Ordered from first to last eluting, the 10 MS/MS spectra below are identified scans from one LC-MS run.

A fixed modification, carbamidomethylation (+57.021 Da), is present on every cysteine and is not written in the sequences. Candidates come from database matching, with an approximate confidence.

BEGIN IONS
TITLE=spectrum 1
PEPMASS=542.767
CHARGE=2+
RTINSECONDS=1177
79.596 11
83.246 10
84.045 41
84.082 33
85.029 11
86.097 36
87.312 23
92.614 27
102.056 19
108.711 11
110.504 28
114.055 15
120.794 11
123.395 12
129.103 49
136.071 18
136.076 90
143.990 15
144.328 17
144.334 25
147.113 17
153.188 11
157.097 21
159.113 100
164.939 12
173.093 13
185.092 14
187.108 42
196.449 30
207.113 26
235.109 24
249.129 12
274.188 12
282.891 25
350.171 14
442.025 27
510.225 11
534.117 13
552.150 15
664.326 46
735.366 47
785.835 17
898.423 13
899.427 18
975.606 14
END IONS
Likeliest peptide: SVYAGSGGTGTK
Conf.: very likely, 90%
Bond coverage: 4 of 11
From protein: Keratin 15 (krt94, A0A671TYG0)
Peak assignments:
84.08,K-NH3 immonium
129.10,y1-H2O
136.08,Y immonium
147.11,y1
159.11,a2
187.11,b2
350.17,b3
664.33,y8
735.37,y9
898.42,y10

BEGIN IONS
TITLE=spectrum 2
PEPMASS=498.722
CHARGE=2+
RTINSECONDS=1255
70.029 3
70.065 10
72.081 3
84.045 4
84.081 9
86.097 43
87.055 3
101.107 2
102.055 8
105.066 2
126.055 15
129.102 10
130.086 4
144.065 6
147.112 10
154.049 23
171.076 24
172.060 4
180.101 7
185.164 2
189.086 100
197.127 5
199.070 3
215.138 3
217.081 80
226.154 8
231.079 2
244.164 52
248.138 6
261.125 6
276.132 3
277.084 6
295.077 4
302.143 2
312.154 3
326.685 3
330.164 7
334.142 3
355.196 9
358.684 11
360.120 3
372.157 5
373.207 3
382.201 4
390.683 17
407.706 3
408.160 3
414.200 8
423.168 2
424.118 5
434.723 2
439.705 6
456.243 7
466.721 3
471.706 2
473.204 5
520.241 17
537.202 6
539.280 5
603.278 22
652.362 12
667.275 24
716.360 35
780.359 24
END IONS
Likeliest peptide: SELM(ox)M(ox)EPK
Conf.: near certain, 99%
Bond coverage: 6 of 7
From protein: EF-hand domain-containing protein (A0A671W847)
Peak assignments:
70.07,P immonium
84.05,E-H2O immonium
84.08,K-NH3 immonium
86.10,L/I immonium
101.11,K immonium
102.06,E immonium
129.10,y1-H2O
130.09,y1-NH3
147.11,y1
189.09,a2
199.07,b2-H2O
217.08,b2
226.15,y2-H2O
244.16,y2
261.13,int. LM(ox)
277.08,int. M(ox)E
295.08,int. M(ox)M(ox)
302.14,y5-CH4SO 2+
312.15,b3-H2O
330.16,b3
334.14,y5 2+
355.20,y3-H2O
358.68,y6-CH4SO 2+
373.21,y3
390.68,y6 2+
408.16,int. LM(ox)M(ox)
424.12,int. M(ox)M(ox)E
456.24,y4-CH4SO
466.72,p-CH4SO 2+
520.24,y4
537.20,int. ELM(ox)M(ox)
603.28,y5-CH4SO
667.28,y5
716.36,y6-CH4SO
780.36,y6

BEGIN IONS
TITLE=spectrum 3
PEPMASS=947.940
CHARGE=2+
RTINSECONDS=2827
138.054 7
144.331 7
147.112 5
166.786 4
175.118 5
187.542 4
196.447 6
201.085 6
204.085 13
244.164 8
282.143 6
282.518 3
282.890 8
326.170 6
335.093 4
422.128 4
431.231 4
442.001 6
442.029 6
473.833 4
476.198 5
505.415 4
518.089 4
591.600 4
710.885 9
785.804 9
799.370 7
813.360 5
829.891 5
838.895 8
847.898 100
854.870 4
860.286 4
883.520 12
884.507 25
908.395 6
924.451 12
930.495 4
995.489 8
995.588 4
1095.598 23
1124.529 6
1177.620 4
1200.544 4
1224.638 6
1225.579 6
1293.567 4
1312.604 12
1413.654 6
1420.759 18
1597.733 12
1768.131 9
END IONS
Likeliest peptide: EAPPSTSTEASSYGQNLR
Conf.: near certain, 99%
Bond coverage: 9 of 17
From protein: E3 ubiquitin-protein ligase (UBR3, A0A671YUB5)
Peak assignments:
175.12,y1
201.09,b2
282.14,int. PPS
799.37,y15 2+
838.90,y16-H2O 2+
847.90,y16 2+
924.45,y8
995.49,y9
1124.53,y10
1225.58,y11
1312.60,y12
1413.65,y13
1597.73,y15

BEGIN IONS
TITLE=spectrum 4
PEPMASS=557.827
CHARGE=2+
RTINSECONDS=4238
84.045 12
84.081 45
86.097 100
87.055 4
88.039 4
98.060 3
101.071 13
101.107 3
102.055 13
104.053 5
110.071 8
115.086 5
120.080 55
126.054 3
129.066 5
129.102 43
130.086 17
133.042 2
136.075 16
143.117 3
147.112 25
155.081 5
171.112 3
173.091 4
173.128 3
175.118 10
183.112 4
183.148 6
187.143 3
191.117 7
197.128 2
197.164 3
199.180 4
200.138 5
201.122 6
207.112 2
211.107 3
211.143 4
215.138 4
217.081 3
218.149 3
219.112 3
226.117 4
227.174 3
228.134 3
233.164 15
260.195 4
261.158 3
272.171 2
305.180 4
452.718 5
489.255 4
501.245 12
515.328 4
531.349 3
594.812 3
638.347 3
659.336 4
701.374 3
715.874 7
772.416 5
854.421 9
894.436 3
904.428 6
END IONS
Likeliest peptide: LNQDIVTALK
Conf.: very likely, 90%
Bond coverage: 4 of 9
From protein: Wings apart-like protein homolog (WAPL, A0A671YXU3)
Peak assignments:
84.05,Q-NH3 immonium
84.08,K-NH3 immonium
86.10,L/I immonium
87.06,N immonium
88.04,D immonium
101.07,Q immonium
101.11,K immonium
129.10,y1-H2O
130.09,y1-NH3
147.11,y1
200.14,a2
211.11,b2-NH3
228.13,b2
260.20,y2
531.35,y5

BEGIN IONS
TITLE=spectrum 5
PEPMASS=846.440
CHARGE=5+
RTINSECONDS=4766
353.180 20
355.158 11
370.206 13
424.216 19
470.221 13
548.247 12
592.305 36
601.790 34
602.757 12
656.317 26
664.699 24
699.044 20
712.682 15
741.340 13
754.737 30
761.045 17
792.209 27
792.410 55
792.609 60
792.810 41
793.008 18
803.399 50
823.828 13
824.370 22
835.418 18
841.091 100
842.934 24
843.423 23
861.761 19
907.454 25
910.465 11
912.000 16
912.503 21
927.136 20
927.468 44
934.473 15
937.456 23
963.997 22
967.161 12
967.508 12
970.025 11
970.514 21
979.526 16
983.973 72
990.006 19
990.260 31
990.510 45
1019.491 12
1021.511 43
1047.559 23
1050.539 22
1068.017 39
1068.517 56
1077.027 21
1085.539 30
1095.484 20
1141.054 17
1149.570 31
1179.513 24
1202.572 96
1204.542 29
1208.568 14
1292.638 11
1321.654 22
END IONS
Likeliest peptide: DGVPKDEPQEIIKPVPITHPAPSSTYTKPSSQPNPAYNK
Conf.: very likely, 90%
Bond coverage: 14 of 38
From protein: PDZ and LIM domain 5b (PDLIM5, A0A671XU18)
Peak assignments:
353.18,int. PAPS
355.16,int. EPQ
424.22,y3
470.22,int. PKDE
548.25,b10 2+
592.31,y5
601.79,y11 2+
656.32,y18 3+
741.34,b7
754.74,b21 3+
792.21,y36 5+
792.41,y36 5+ iso1
792.61,y36 5+ iso2
792.81,y36 5+ iso3
803.40,y7
861.76,y24 3+
927.14,y26 3+
927.47,y26 3+ iso1
970.03,b18-H2O 2+
970.51,b18-NH3 2+
983.97,y18 2+
1019.49,y19 2+
1047.56,b19 2+
1068.02,y20 2+
1068.52,y20 2+ iso1
1095.48,b10
1202.57,y11
1208.57,b11
1321.65,b12

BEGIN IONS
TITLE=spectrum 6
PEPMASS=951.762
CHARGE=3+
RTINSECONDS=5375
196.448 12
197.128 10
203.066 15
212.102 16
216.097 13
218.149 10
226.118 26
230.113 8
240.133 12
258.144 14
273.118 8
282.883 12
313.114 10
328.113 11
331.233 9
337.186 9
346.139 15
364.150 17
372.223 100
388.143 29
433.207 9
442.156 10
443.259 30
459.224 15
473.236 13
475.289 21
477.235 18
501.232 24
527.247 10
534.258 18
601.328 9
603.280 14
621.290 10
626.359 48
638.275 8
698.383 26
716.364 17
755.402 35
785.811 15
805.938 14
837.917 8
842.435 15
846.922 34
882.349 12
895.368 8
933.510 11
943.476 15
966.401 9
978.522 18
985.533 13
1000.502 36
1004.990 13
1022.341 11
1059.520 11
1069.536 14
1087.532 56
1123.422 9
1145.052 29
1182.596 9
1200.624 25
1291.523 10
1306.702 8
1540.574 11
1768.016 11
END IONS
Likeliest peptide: DSQGLSDDSSMDSSQILSGTSGPSAAPQK
Conf.: near certain, 99%
Bond coverage: 15 of 28
From protein: Phosphatidylinositol 3-kinase catalytic subunit type 3 (PIK3C3, A0A671UF06)
Peak assignments:
203.07,b2
212.10,int. SAA-H2O
216.10,int. SQ
226.12,int. PQ
230.11,int. SAA
240.13,int. AAP
258.14,y2-NH3
273.12,int. SQG
313.11,b3-H2O
372.22,y3
388.14,b4
443.26,y4
473.24,a5
501.23,b5
601.33,y6
698.38,y7
755.40,y8
842.44,y9
943.48,y10
1000.50,y11
1069.54,y12-H2O
1087.53,y12
1123.42,b11
1182.60,y13-H2O
1200.62,y13
1540.57,b15

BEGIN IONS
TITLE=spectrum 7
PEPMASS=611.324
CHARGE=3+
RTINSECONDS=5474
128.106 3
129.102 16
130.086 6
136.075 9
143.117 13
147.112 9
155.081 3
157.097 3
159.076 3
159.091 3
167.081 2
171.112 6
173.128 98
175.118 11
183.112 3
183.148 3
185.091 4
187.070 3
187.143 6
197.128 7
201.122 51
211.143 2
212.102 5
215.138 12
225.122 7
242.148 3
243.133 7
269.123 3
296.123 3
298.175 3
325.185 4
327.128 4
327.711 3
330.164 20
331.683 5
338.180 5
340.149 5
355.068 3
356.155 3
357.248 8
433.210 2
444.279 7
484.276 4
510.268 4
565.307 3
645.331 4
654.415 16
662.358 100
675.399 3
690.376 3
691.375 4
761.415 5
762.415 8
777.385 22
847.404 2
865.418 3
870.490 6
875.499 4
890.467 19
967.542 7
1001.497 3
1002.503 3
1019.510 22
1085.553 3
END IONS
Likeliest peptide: KFSFPGNSPSEPISPLK
Conf.: very likely, 90%
Bond coverage: 7 of 16
From protein: Golgi reassembly stacking protein 2 (GORASP2, A0A671W264)
Peak assignments:
129.10,y1-H2O
130.09,y1-NH3
147.11,y1
327.71,y6 2+
357.25,y3
433.21,b8 2+
444.28,y4
484.28,y9 2+
510.27,b4
654.42,y6
847.40,b8-H2O
865.42,b8
870.49,y8
967.54,y9

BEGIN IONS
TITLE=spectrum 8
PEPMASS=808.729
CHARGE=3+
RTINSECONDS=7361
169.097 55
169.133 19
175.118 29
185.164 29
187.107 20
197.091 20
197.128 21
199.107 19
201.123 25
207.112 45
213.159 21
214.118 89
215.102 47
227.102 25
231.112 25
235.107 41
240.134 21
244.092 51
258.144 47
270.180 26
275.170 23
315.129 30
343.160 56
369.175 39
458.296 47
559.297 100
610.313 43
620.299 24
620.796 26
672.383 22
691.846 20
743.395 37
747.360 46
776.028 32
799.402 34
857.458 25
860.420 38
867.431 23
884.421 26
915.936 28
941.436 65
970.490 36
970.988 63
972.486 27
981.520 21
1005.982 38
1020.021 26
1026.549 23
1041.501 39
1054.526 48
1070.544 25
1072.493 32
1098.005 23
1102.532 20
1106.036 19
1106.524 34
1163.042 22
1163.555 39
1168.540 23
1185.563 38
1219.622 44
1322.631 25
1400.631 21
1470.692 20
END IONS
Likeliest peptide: VNEAYQHLFHMLGHSQQEQK
Conf.: very likely, 90%
Bond coverage: 12 of 19
From protein: Serpin peptidase inhibitor, clade A (alpha-1 antiproteinase, antitrypsin), member 1 (SERPINA4, A0A671VHN9)
Peak assignments:
197.09,b2-NH3
214.12,b2
258.14,y2-NH3
275.17,y2
315.13,int. NEA
343.16,b3
620.30,b10 2+
620.80,b10 2+ iso1
747.36,y6
860.42,y14 2+
884.42,y7
915.94,y15-NH3 2+
941.44,y8
1005.98,y16 2+
1041.50,y17 2+
1054.53,y9
1102.53,b9
1163.04,y19 2+
1168.54,y10-NH3
1185.56,y10
1322.63,y11

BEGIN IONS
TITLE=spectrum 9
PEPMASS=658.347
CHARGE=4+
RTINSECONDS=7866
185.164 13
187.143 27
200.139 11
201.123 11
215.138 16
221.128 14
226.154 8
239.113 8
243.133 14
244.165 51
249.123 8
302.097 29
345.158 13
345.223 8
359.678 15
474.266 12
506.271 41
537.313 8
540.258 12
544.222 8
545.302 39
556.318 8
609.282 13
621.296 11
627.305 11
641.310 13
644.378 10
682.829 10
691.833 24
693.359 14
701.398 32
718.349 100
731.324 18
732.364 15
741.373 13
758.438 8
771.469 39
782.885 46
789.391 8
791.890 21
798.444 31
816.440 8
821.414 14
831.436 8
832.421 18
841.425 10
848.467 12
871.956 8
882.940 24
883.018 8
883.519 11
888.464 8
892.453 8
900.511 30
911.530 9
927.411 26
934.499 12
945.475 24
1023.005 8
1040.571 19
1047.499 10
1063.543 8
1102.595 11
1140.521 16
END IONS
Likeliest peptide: CTYRPIQAGPHTVTVTFGGMVIPK
Conf.: very likely, 90%
Bond coverage: 10 of 23
From protein: Filamin B (FLNB, A0A671XTP3)
Peak assignments:
226.15,y2-H2O
244.17,y2
345.16,int. GGMV
641.31,b11 2+
644.38,y6
682.83,b12-H2O 2+
691.83,b12 2+
701.40,y7
732.36,b13-H2O 2+
741.37,b13 2+
782.89,b14-H2O 2+
791.89,b14 2+
831.44,y8-NH3
832.42,b15-H2O 2+
841.43,b15 2+
848.47,y8
882.94,b16-H2O 2+
1047.50,b9
Likely co-fragmented peptide: HTAMVSWGGVNIPDSPFR [z=3] - b2 239.11, y4 506.27, b5 540.26, y5 621.30, y6 718.35, b9 927.41, y8 945.48, b11 1140.52

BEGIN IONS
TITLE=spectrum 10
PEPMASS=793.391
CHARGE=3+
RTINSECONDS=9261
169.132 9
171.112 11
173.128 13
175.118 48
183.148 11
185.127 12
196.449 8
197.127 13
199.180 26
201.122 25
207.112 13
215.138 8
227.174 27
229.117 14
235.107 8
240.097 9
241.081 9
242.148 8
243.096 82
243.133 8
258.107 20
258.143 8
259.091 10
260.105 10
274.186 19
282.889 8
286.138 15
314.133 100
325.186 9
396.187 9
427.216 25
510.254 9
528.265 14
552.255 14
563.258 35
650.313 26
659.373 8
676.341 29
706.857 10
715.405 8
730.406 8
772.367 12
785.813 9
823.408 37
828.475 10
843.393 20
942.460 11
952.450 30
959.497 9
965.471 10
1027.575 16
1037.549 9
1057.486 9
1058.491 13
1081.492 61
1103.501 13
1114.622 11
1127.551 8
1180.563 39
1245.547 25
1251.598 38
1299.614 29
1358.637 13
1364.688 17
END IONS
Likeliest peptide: (ac)-AEALTTQEQLAVEEFLCEVR
Conf.: near certain, 99%
Bond coverage: 14 of 19
From protein: Tyrosine-protein phosphatase non-receptor type 9 (ptpn9b, A0A671U323)
Peak assignments:
171.11,int. AV
175.12,y1
185.13,int. AL
197.13,int. LT-H2O
201.12,int. VE-CO
215.14,int. LT
229.12,int. VE
240.10,int. QE-H2O
241.08,int. EE-H2O
242.15,int. QL
243.10,b2
258.11,int. QE
259.09,int. EE
274.19,y2
286.14,a3
314.13,b3
427.22,b4
510.25,b5-H2O
528.27,b5
563.26,y4
676.34,y5
823.41,y6
952.45,y7
1081.49,y8
1127.55,b10
1180.56,y9
1251.60,y10
1364.69,y11

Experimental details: Sampled organism(s): Sparus aurata. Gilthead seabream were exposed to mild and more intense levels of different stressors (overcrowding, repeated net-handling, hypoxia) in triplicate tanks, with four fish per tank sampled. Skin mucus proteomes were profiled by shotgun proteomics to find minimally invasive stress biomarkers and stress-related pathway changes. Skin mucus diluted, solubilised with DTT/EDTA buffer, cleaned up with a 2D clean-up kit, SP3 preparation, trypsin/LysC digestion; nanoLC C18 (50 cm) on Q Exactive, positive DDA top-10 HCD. Sample conditions: material: skin mucus; treatment: hypoxia. Digested with trypsin. Data acquired on Q Exactive.